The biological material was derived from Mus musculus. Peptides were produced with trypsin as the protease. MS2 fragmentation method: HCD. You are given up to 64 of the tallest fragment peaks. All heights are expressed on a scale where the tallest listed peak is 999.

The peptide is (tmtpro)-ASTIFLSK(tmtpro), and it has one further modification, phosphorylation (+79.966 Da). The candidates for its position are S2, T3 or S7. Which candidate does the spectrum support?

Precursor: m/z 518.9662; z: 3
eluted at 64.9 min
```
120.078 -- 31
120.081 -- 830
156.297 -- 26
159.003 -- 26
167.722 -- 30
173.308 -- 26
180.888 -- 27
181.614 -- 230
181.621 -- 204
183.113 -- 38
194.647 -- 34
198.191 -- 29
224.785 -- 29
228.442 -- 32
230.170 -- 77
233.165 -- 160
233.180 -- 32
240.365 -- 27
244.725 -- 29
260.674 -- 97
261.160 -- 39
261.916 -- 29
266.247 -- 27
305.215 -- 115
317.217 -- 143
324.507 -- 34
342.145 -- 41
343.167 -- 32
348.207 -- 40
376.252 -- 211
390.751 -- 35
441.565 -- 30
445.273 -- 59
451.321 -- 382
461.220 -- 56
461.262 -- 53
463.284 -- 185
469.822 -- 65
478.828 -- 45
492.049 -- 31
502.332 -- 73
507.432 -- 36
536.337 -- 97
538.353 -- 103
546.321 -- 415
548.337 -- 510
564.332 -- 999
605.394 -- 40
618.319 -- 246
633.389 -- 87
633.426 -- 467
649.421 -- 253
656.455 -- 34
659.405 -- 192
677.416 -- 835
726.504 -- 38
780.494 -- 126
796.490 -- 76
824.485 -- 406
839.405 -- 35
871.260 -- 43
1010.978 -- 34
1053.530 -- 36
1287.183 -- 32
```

The modification lies on S7, hence (tmtpro)-ASTIFLS(ph)K(tmtpro). Compatible with b3 at 564.332, b4 at 677.416 and b5 at 824.485: S7. Not compatible: T3. S7 accounts for b3 at 564.332, b4 at 677.416 and b5 at 824.485, which S2 cannot do.

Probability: 0.99
Peaks accounted for:
b3: 564.332
b4: 677.416
Imm-F: 120.081
y3-H3PO4: 633.426
b3-H2O: 546.321
b5: 824.485
y1: 451.321
a4: 649.421
y2: 618.319
b1: 376.252
b4-H2O: 659.405
b2: 463.284
int. IF-CO: 233.165
y3-H3PO4 2+: 317.217
y4-H3PO4: 780.494
whole tag: 305.215
a3: 536.337
y2-H3PO4 2+: 260.674
a5: 796.490
b2-H2O: 445.273
int. IF: 261.160
y4-H3PO4 2+: 390.751